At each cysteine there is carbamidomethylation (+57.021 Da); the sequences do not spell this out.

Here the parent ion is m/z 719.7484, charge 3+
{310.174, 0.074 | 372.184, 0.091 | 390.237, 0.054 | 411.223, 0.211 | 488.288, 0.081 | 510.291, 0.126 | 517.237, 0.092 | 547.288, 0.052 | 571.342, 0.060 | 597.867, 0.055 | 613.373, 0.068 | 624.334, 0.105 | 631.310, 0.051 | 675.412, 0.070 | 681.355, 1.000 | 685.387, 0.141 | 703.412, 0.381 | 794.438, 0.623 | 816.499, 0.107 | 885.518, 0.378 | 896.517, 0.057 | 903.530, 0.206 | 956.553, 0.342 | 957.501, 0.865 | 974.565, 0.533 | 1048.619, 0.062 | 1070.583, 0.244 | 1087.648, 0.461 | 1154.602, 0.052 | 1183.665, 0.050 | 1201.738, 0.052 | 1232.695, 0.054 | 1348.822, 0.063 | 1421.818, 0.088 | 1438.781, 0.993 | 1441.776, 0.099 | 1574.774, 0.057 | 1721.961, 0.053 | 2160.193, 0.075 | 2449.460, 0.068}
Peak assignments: 310.174 (y2); 411.223 (y3); 510.291 (y4); 624.334 (y5); 681.355 (y6); 794.438 (y7); 957.501 (y8); 1070.583 (y9); 1183.665 (y10); 703.412 (b6); 816.499 (b7); 903.530 (b8); 974.565 (b9); 1087.648 (b10); 885.518 (b8-H2O); 956.553 (b9-H2O); 675.412 (a6); 372.184 (internal-GNVT); 390.237 (internal-ILY)
Proposed sequence: KQIFSVLSAILYLGNVTYK (99%)
Modifications: none
Theoretical neutral mass: 2156.2245 Da
Precursor mass error: -0.5 ppm
Share of listed intensity explained: 71%
Bonds covered: 12 of 18
Source protein: Unconventional myosin-IXb (Myo9b, Q9QY06)
Location: 399-417
Neutral mass: 2156.223 Da
Order not shown by the fragments: K1-V6, Y18-K19

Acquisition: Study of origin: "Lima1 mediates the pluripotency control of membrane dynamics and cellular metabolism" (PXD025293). Sample source (organism): Mus musculus. The sample: treatment: proximity-dependent biotinylation of Lima1 interactors; extract: anti-biotin antibody enrichment of biotinylated peptides. The proteins were cleaved with trypsin. MS instrument: timsTOF Pro. Processing: isotope clusters collapsed and converted to charge 1; other peaks left as measured.